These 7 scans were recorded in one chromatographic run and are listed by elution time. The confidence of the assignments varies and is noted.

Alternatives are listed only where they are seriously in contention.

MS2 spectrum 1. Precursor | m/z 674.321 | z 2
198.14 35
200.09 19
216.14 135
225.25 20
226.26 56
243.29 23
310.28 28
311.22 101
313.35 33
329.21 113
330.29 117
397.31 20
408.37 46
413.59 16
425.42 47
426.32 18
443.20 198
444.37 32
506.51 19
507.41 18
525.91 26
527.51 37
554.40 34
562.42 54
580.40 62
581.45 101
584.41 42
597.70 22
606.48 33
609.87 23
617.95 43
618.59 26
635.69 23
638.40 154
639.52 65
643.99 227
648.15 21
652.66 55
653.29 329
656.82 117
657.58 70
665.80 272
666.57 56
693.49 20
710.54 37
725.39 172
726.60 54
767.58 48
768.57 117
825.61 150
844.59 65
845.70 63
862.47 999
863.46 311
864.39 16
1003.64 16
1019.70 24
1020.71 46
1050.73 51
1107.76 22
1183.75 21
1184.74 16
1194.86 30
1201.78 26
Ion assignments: y2+ +YK = 310.28 | y3+ +S = 397.31 | y5+ +PS = 581.45 | y6+ +G = 638.40 | y7+ +S = 725.39 | y8+ +H = 862.47 | b3+ +[Carbamyl]-ASQ = 330.29 | b6+ +RHS = 710.54 | b7+ +G = 767.58 | b5-NH3+ = 606.48 | y6+ 13C = 639.52 | y8+ 13C = 863.46
Rank 1: [Carbamyl]-ASQRHSGPSSYK (70%) or none of these (30%)

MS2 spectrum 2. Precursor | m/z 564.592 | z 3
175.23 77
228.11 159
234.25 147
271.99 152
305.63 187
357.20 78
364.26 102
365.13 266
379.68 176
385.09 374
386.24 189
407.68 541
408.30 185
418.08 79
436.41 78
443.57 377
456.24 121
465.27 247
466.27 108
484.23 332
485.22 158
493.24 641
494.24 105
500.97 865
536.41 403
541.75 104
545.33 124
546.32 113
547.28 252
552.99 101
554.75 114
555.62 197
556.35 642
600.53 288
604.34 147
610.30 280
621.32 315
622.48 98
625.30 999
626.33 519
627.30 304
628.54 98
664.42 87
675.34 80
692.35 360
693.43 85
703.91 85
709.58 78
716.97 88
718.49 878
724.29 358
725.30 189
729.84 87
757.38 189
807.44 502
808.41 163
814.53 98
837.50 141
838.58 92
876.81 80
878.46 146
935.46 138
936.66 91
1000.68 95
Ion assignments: y2+ +SK = 234.25 | y3+ +M = 365.13 | y4+ +A = 436.41 | y5+ +G = 493.24 | y6+ +Q = 621.32 | y7+ +A = 692.35 | y8+ +D = 807.44 | y9+ +A = 878.46 | y10+ +G = 935.46 | y11++ +F = 541.75 | b5+ = 610.30 | b5++ = 305.63 | b6+ +F = 757.38 | b7++ +G = 407.68 | b9++ +AD = 500.97 | b10++ +A = 536.41 | b11++ +Q = 600.53 | b13++ +GA = 664.42 | b14++ +M = 729.84 | y6-NH3+ = 604.34 | y7-NH3+ = 675.34 | b8++ or b13+++ = 443.57 | y5+ 13C = 494.24 | y6+ 13C = 622.48 | y7+ 13C = 693.43 | y8+ 13C = 808.41 | y10+ 13C = 936.66
Rank 1: RH[Carbamidomethyl]SGDFGADAQGAMSK (30%) or [Carbamidomethyl]-RHSGDFGADAQGAMSK (20%) or RHSGD[Carbamidomethyl]FGADAQGAMSK (20%) or none of these (30%)
Same sequence; the site is what is uncertain.

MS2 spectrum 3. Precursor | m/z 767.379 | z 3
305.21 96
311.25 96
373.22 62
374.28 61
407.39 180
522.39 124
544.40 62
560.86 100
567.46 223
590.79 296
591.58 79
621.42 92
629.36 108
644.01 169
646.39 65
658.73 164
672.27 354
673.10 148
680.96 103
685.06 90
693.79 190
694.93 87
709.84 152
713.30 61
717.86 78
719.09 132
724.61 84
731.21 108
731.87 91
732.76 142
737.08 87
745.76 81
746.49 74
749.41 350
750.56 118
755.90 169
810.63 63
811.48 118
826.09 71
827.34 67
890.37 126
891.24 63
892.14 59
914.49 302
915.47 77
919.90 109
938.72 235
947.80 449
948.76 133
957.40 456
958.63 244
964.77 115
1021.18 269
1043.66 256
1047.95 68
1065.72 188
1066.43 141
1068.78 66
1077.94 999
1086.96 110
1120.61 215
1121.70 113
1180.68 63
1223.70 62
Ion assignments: y3+ +FLK = 407.39 | y9+ = 1120.61 | y9++ = 560.86 | y14++ = 826.09 | b4+ = 522.39 | b6+ +QV = 749.41 | b10+ = 1180.68 | b10++ = 590.79 | b16++ = 947.80 | b17++ +F = 1021.18 | b18++ +L = 1077.94 | y6-H2O+ = 746.49 | b18-H2O++ = 1068.78 | b15++ or y15++ = 890.37 | b6+ 13C = 750.56 | y9+ 13C = 1121.70
Rank 1: [Carbamidomethyl]-MLGYQVTDSKVEQQDNFLK (55%) or M[Carbamidomethyl]LGYQVTDSKVEQQDNFLK (10%) or none of these (35%)
Same sequence; the site is what is uncertain.

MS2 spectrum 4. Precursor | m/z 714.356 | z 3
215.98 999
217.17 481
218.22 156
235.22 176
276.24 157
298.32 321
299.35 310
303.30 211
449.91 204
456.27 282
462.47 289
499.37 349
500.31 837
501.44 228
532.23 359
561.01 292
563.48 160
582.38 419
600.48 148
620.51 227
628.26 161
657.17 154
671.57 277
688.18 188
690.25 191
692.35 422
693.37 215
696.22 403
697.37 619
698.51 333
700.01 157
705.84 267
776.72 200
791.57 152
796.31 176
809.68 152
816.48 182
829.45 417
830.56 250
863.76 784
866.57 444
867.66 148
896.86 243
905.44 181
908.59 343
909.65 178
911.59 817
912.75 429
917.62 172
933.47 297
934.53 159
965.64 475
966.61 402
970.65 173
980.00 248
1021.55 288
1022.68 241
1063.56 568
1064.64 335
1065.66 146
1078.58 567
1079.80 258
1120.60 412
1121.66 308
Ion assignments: y5+ = 692.35 | y6+ +H = 829.45 | y8+ +PH = 1063.56 | y8++ = 532.23 | y12++ = 796.31 | b6+ = 866.57 | b7+ +V = 965.64 | b8+ +I = 1078.58 | b10++ +PH = 657.17 | b13+++ +HTE = 561.01 | y2+ or b2+ = 276.24 | y14++ or b14++ = 933.47 | y5+ 13C = 693.37 | y6+ 13C = 830.56 | b6+ 13C = 867.66 | y8+ 13C = 1064.64
Rank 1: KFFQE[Carbamidomethyl]EVIPHHTEWEK (25%) or KFFQEE[Carbamidomethyl]VIPHHTEWEK (25%) or K[Carbamidomethyl]FFQEEVIPHHTEWEK (10%) or [Carbamidomethyl]-KFFQEEVIPHHTEWEK (10%) or none of these (30%)
Same sequence; the site is what is uncertain.

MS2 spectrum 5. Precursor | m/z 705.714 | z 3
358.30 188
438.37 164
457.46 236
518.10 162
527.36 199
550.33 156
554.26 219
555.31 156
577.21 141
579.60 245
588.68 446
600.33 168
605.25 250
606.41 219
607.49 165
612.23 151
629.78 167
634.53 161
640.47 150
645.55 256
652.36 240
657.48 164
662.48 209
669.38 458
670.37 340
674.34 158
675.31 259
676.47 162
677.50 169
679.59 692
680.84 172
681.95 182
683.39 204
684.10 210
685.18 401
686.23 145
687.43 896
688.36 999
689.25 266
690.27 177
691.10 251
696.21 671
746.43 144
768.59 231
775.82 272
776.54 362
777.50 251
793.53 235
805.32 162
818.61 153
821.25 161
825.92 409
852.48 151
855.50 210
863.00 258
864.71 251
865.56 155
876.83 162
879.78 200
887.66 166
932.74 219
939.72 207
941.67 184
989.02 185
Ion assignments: y6+ = 679.59 | y7+ +N = 793.53 | y11++ = 588.68 | y17++ = 879.78 | b3+ +[Carbamyl]-SVK = 358.30 | b4+ +V = 457.46 | b6+ +IV = 669.38 | b7+ +V = 768.59 | b9+ +GN = 939.72 | b16++ = 855.50 | b18++ +TA = 941.67
Rank 1: [Carbamyl]-SVKVIVVGNPANTNC[Carbamidomethyl]LTASK (70%) or SVK[Carbamyl]VIVVGNPANTNC[Carbamidomethyl]LTASK (15%) or none of these (15%)
Same sequence; the site is what is uncertain.

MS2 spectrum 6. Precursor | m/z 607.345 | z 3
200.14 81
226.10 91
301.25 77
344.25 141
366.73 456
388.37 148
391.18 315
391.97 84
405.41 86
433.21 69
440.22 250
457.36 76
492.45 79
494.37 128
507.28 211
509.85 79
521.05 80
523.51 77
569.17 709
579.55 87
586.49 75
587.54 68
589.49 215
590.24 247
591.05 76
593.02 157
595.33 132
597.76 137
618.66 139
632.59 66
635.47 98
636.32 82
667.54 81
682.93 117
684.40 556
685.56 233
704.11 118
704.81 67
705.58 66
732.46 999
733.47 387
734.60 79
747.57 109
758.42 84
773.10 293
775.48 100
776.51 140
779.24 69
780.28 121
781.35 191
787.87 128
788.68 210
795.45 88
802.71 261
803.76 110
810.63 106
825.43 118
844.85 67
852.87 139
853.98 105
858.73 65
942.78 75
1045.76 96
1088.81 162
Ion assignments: y4+ = 507.28 | y5+ +Q = 635.47 | y6+ +P = 732.46 | y6++ = 366.73 | y8+ +PL = 942.78 | y10++ +PP = 569.17 | y11++ +V = 618.66 | b3+ +[Carbamyl]-GQD = 344.25 | b4+ +I = 457.36 | b6+ +KV = 684.40 | b7+ +P = 781.35 | b7++ = 391.18 | b10+ +PPL = 1088.81 | b4-NH3+ or b8++ = 440.22 | b6+ 13C = 685.56 | y6+ 13C = 733.47
Rank 1: [Carbamyl]-GQDIKVPPPLPQFGRK (80%) or GQDIK[Carbamyl]VPPPLPQFGRK (5%)
Same sequence; the site is what is uncertain.

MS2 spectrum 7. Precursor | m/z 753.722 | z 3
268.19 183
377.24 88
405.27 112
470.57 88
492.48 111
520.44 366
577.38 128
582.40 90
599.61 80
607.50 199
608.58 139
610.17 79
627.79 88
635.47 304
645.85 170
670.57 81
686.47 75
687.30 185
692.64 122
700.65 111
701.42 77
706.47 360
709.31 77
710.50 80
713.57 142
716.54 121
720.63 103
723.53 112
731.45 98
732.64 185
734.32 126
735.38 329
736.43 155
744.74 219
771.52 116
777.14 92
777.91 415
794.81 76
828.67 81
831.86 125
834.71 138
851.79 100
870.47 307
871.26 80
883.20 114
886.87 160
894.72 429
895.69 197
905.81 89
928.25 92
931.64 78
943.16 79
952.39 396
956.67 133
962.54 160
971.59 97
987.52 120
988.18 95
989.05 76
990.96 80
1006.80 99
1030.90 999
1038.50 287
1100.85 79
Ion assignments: y4+ = 520.44 | y5+ +D = 635.47 | y6+ +A = 706.47 | y8+ +K[Carbamidomethyl]A = 962.54 | y14++ = 831.86 | y16++ +LQ = 952.39 | y17++ +A = 987.52 | y18++ +T = 1038.50 | b5+ = 470.57 | b14++ = 777.91 | b16++ +AD = 870.47 | y16-H2O++ = 943.16
Rank 1: LATALQKLEEAEK[Carbamidomethyl]AADESER (35%) or LATALQKLEEAEKAAD[Carbamidomethyl]ESER (10%) or LATALQKLEE[Carbamidomethyl]AEKAADESER (5%) or LATALQKLEEAE[Carbamidomethyl]KAADESER (5%) or none of these (45%)
Same sequence; the site is what is uncertain.

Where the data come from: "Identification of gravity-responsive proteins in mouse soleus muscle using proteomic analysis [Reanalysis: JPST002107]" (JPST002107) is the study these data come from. The sample was taken from Mus musculus. Sample details: strain: C57BL/6J; material: soleus muscle; treatment: spaceflight. Protein digestion was performed with trypsin. Run on LTQ Orbitrap Elite. MS2 resolution: low (0.5 m/z tolerance).